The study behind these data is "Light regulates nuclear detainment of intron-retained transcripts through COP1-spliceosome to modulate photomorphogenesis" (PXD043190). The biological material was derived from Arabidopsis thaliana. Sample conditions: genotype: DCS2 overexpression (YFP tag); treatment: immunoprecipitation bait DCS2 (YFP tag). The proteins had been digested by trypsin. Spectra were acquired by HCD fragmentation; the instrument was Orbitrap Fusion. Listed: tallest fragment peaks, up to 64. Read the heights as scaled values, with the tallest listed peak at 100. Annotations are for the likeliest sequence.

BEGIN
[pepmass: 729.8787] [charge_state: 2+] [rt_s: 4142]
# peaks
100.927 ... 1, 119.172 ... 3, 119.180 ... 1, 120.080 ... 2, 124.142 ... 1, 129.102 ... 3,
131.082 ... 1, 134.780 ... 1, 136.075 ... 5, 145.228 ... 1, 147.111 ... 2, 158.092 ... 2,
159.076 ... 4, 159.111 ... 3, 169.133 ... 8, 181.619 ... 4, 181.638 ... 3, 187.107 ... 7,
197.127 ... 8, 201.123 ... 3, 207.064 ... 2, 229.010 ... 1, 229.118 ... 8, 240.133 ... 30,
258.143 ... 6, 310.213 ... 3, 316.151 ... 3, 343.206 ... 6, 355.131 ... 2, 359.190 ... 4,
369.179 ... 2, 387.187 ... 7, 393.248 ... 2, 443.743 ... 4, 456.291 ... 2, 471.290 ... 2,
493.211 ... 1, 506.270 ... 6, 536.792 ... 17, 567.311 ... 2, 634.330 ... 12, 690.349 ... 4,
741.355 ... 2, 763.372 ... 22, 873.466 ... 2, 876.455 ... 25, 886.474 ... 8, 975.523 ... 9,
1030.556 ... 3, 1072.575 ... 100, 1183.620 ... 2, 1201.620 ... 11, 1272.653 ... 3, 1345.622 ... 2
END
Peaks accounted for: 1072.575: y9; 240.133: b3-18; 876.455: y7; 763.372: y6; 536.792: y9^2+; 634.330: y5; 1201.620: y10; 975.523: y8; 229.118: VE internal; 197.127: PV internal; 169.133: PV-28 internal; 187.107: y2; 387.187: b4; 258.143: b3; 506.270: y4; 343.206: y3; 136.075: imm Y; 359.190: a4; 159.076: b2; 316.151: SVE internal; 310.213: PVL internal; 201.123: VE-28 internal; 1272.653: b11; 369.179: b4-18; 567.311: PVLEQ internal; 131.082: a2
Interpretation: ASVEPVLEQYRPA (confidence 0.99)
Formula: C65H103N17O21; Intensity explained: 82%; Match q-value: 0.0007; Neutral mass: 1457.743 Da; Cleavage: one end was not made by the enzyme; Order taken from the database: A1-S2, P12-A13